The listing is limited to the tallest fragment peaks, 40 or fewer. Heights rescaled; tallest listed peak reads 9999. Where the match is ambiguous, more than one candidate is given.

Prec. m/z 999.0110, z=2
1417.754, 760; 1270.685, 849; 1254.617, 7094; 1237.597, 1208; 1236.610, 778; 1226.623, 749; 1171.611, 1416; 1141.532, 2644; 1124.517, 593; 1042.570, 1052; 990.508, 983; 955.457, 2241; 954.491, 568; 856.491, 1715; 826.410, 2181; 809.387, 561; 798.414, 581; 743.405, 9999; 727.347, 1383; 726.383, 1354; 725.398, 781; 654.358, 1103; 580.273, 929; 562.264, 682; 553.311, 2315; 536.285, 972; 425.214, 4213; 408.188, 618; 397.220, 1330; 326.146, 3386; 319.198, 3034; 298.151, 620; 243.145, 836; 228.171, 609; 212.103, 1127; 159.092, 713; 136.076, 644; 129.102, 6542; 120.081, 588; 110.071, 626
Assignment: KNSSYFVEWIPNNVKTA, 0.99
Modified residues: none; Elemental formula: C92H137N23O27; Precursor error: +1.0 ppm; Intensity explained: 83%; Backbone bonds with an ion: 9 of 16; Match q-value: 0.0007
Assigned peaks: 120.081 immonium F | 136.076 immonium Y | 159.092 immonium W | 212.103 int(PN) | 228.171 int(VK) | 243.145 b2 | 319.198 y3 | 326.146 int(PNN) | 425.214 int(PNNV) | 553.311 int(PNNVK) | 562.264 b5-H2O | 580.273 b5 | 654.358 int(PNNVKT) | 725.398 y7-H2O | 726.383 y7-NH3 | 727.347 b6 | 743.405 y7 | 798.414 a7 | 809.387 b7-NH3 | 826.410 b7 | 856.491 y8 | 954.491 b16++ | 955.457 b8 | 1042.570 y9 | 1141.532 b9 | 1171.611 y10 | 1226.623 a10 | 1236.610 b10-H2O | 1237.597 b10-NH3 | 1254.617 b10 | 1270.685 y11 | 1417.754 y12

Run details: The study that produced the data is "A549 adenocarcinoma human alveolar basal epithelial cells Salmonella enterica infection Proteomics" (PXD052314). The study's record names Escherichia coli and Homo sapiens. Sample details: strain: A549; material: cells. The peptides were analyzed without enzymatic digestion. Instrument: Orbitrap Exploris 480; fragmentation: HCD.